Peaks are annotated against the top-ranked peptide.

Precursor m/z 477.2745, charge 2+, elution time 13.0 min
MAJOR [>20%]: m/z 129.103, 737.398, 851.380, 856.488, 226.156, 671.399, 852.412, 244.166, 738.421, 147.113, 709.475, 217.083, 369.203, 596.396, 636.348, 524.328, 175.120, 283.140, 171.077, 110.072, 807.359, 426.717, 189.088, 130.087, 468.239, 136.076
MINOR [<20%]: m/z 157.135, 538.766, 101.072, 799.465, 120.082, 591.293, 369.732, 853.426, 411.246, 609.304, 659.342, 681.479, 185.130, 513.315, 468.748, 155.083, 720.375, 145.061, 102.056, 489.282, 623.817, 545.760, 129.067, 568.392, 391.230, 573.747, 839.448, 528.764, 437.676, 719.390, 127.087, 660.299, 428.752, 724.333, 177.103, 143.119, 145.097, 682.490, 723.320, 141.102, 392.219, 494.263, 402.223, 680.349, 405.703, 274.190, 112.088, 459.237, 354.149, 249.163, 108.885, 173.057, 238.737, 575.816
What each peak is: immonium Q 101.07 | immonium H 110.07 | immonium R-NH3 112.09 | immonium F 120.08 | a2 127.09 | b2 155.08 | y1 175.12 | y2 274.19 | b3 283.14 | y3 411.25 | p-NH3^2 468.75 | y4 524.33 | y5 671.40 | b6 680.35 | y6 799.47 | y7-NH3 839.45 | y7 856.49
Hits:
1. PGQFLHVR - almost certain, 99%
Modified residues: none | Share of listed intensity explained: 23% | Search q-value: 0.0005 | Protein match: Dihydroorotate dehydrogenase, electron transfer subunit, iron-sulphur cluster binding domain protein (DEACI_0145, A0A8S0Y4B7) | Taxon: Acididesulfobacillus acetoxydans | Order not fixed by the main ion series: none

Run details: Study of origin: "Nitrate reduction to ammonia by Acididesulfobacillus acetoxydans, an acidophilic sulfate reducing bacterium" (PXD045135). The sample under study is from Acididesulfobacillus acetoxydans. Recorded for this sample: strain: DSM 29876; material: cells; medium: anoxic basal medium with glycerol and yeast extract; time: mid-exponential phase; treatment: sulfate as electron acceptor (20 mM sulfate). The proteins were cleaved with trypsin. Recorded with HCD fragmentation (instrument: Orbitrap Exploris 480).